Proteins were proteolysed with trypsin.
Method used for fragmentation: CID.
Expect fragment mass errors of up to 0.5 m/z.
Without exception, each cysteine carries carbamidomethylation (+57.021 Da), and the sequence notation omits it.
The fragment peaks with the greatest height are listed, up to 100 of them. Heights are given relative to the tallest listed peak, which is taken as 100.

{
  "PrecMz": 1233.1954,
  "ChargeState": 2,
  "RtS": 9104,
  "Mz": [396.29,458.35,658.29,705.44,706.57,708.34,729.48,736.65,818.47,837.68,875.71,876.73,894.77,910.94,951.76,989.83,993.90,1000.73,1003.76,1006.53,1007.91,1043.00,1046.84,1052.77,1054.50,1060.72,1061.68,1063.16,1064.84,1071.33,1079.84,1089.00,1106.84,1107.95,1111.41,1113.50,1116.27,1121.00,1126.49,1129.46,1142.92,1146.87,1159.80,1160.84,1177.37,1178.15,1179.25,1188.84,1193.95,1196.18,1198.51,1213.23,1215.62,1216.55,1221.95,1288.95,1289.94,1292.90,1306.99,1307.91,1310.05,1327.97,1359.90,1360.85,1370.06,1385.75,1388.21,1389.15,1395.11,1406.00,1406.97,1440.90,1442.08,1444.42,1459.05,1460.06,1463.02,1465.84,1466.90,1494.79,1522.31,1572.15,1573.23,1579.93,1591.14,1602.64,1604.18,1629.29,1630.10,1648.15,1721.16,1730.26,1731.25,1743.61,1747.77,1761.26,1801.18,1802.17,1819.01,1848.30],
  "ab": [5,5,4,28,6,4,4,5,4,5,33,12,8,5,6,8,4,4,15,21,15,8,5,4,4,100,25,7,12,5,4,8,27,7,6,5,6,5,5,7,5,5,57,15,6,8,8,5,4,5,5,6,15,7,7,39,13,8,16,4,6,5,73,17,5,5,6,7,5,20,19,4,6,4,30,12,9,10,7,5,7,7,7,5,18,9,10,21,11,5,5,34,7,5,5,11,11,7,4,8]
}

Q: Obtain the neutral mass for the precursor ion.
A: The neutral mass is 2464.376 Da, from (m/z − 1.00728) × 2.

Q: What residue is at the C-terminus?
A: Arginine (R)

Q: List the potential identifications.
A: ILDLPLATGLVAEVGQGLSCIAVR
Reliability: very strong

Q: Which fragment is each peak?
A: 1060.72: y10, 1359.90: y13, 1159.80: y11, 1288.95: y12, 1730.26: y17, 875.71: y8, 1459.05: y14, 705.44: y6, 1106.84: b11, 1061.68: y10 iso1, 1629.29: y16, 1006.53: y20^2, 1406.00: b14, 1406.97: b14 iso1, 1591.14: b16, 1360.85: y13 iso1, 1306.99: b13, 1003.76: y9, 1007.91: b10, 1160.84: y11 iso1, 1289.94: y12 iso1, 1460.06: y14 iso1, 1761.26: b18, 1801.18: y18, 1463.02: b15, 1848.30: b19, 1089.00: b11-18, 989.83: b10-18, 894.77: b9, 1731.25: y17 iso1, 1572.15: y15, 1802.17: y18 iso1, 1107.95: b11 iso1, 706.57: y6 iso1, 1648.15: b17, 736.65: b7, 837.68: b8, 1307.91: b13 iso1, 1440.90: y14-18

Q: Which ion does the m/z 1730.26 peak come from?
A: That peak, m/z 1730.26, is y17: the last 17 residues (TGLVAEVGQGLSCIAVR), charge 1+.

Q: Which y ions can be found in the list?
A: y6, y8, y9, y10, y11, y12, y13, y14, y15, y16, y17, y18 and y20.

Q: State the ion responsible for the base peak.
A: It is y10 at m/z 1060.72: the last 10 residues (GQGLSCIAVR), charge 1+.

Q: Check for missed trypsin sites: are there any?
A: No, none.